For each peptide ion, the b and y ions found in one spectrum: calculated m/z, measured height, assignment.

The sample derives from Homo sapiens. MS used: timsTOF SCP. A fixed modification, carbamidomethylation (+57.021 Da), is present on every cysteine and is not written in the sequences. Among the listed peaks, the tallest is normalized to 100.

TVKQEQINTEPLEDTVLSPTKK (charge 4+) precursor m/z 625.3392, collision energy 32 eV
BEGIN PEAKS
picco 280.674 int. 34 <y5(2+)>
picco 329.218 int. 19 <b3>
picco 357.693 int. 43 <b6(2+)>
picco 376.255 int. 14 <y3>
picco 437.274 int. 46 <y8(2+)>
picco 457.277 int. 41 <b4>
picco 471.256 int. 43 <b8(2+)>
picco 473.308 int. 19 <y4>
picco 521.780 int. 100 <b9(2+)>
picco 559.309 int. 39 <y10(2+)>
picco 560.340 int. 81 <y5>
picco 586.301 int. 46 <b10(2+)>
picco 586.320 int. 18 <b5>
picco 664.377 int. 93 <y12(2+)>
picco 673.424 int. 44 <y6>
picco 714.378 int. 19 <b6>
picco 728.898 int. 33 <y13(2+)>
picco 772.493 int. 16 <y7>
picco 779.422 int. 21 <y14(2+)>
picco 827.462 int. 28 <b7>
picco 836.444 int. 27 <y15(2+)>
picco 873.540 int. 12 <y8>
picco 892.986 int. 58 <y16(2+)>
picco 941.505 int. 17 <b8>
picco 988.567 int. 36 <y9>
picco 1042.553 int. 8 <b9>
picco 1117.610 int. 7 <y10>
picco 1171.595 int. 10 <b10>
END PEAKS

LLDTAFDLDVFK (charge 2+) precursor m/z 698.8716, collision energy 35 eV
BEGIN PEAKS
picco 227.175 int. 60 <b2>
picco 294.181 int. 55 <y2>
picco 342.202 int. 91 <b3>
picco 393.250 int. 54 <y3>
picco 443.250 int. 100 <b4>
picco 508.277 int. 62 <y4>
picco 514.287 int. 63 <b5>
picco 621.361 int. 42 <y5>
picco 736.388 int. 48 <y6>
picco 776.383 int. 40 <b7>
picco 883.456 int. 58 <y7>
picco 954.493 int. 30 <y8>
picco 1004.494 int. 56 <b9>
picco 1055.541 int. 7 <y9>
picco 1170.568 int. 49 <y10>
picco 1283.652 int. 85 <y11>
END PEAKS

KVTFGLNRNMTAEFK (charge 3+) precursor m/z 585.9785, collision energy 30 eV
BEGIN PEAKS
picco 294.181 int. 33 <y2>
picco 329.218 int. 26 <b3>
picco 423.224 int. 24 <y3>
picco 494.261 int. 21 <y4>
picco 515.793 int. 29 <b9(2+)>
picco 533.308 int. 30 <b5>
picco 595.309 int. 19 <y5>
picco 640.824 int. 37 <y11(2+)>
picco 667.356 int. 9 <b12(2+)>
picco 714.359 int. 49 <y12(2+)>
picco 726.349 int. 8 <y6>
picco 731.877 int. 24 <b13(2+)>
picco 764.882 int. 56 <y13(2+)>
picco 805.411 int. 49 <b14(2+)>
picco 814.417 int. 100 <y14(2+)>
picco 840.392 int. 30 <y7>
END PEAKS

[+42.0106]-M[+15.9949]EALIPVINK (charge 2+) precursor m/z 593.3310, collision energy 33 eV
BEGIN PEAKS
picco 261.156 int. 29 <y2>
picco 319.096 int. 45 <b2>
picco 374.240 int. 34 <y3>
picco 390.133 int. 21 <b3>
picco 473.308 int. 21 <y4>
picco 503.217 int. 25 <b4>
picco 570.361 int. 100 <y5>
picco 616.301 int. 40 <b5>
picco 683.445 int. 37 <y6>
picco 796.529 int. 28 <y7>
picco 867.566 int. 19 <y8>
picco 996.609 int. 30 <y9>
END PEAKS

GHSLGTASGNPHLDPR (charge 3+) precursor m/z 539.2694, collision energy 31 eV
BEGIN PEAKS
picco 272.172 int. 100 <y2>
picco 282.120 int. 82 <b3>
picco 384.685 int. 40 <b9(2+)>
picco 395.204 int. 40 <b4>
picco 490.233 int. 55 <b11(2+)>
picco 500.283 int. 21 <y4>
picco 553.273 int. 30 <b6>
picco 611.302 int. 58 <y12(2+)>
picco 624.310 int. 32 <b7>
picco 637.342 int. 42 <y5>
picco 672.818 int. 38 <b14(2+)>
picco 711.342 int. 32 <b8>
picco 721.345 int. 42 <b15(2+)>
picco 734.394 int. 32 <y6>
picco 768.363 int. 27 <b9>
picco 848.437 int. 30 <y7>
picco 882.406 int. 32 <b10>
picco 905.459 int. 15 <y8>
picco 992.491 int. 28 <y9>
picco 1063.528 int. 20 <y10>
picco 1221.597 int. 33 <y12>
END PEAKS